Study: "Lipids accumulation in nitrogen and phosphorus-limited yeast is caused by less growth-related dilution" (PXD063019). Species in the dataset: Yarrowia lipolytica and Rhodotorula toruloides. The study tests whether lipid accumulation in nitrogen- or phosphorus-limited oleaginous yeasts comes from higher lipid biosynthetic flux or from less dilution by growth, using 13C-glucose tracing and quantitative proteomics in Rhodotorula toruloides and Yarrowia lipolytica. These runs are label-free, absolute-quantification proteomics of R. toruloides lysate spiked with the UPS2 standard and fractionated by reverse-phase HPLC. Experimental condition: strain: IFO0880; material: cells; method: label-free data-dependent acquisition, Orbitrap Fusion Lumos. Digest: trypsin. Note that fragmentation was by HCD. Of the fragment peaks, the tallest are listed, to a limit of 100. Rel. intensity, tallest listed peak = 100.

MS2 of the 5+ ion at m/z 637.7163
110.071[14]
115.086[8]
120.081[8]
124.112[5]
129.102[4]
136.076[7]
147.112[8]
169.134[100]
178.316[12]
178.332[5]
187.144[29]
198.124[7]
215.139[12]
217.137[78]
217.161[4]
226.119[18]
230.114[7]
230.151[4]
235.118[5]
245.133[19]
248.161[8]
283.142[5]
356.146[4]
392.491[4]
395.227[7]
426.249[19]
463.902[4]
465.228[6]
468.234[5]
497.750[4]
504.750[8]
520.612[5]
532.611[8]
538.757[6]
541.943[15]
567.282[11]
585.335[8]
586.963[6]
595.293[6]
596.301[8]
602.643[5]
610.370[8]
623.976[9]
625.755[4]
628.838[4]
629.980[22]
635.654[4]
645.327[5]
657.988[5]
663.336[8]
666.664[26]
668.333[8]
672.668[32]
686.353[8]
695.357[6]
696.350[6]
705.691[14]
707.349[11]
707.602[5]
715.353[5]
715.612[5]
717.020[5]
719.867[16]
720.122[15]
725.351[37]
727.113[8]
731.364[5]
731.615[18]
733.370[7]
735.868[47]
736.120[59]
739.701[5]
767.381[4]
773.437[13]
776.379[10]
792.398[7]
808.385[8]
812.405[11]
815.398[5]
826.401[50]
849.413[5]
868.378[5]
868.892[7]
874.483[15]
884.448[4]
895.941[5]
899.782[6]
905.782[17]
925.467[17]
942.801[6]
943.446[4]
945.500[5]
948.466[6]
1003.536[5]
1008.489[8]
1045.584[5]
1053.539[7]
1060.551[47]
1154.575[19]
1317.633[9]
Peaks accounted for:
mz,ion
147.112,y1+ +K
248.161,y2+ +T
395.227,y3+ +F
567.282,y5+ +GD
668.333,y6+ +T
725.351,y7+ +G
826.401,y8+ +T
925.467,y9+ +V
1053.539,y10+ +Q
1154.575,y11+ +T
1317.633,y12+ +Y
776.379,y14++ +PH
717.020,y19+++
815.398,y22+++ +HSA
905.782,y25+++ +GTI
948.466,y26+++ +Q
245.133,b2+ +LM
129.102,y1-H2O+
230.151,y2-H2O+
707.349,y7-H2O+
808.385,y8-H2O+
767.381,y14-H2O++
217.137,a2+
283.142,int. PQG
110.071,imm(H)
120.081,imm(F)
136.076,imm(Y)
Rank 1: LMPQGTIHSAHM[Oxidation]LVTPHYTQVTGTGDFTK
Estimated probability: 90%
Close rivals: LM[Oxidation]PQGTIHSAHMLVTPHYTQVTGTGDFTK, probability 5%
The site of the modification is ambiguous.
Mods: oxidation on M12 | Elemental formula: C140H218N38O43S2 | Theoretical neutral mass: 3183.5481 Da | Error: -0.9 ppm | Observed mass: 3183.545 Da | Order not fixed by the main ion series: L1-M2, G5-I7, H8-A10, H11-T15, P16-H17, G25-D26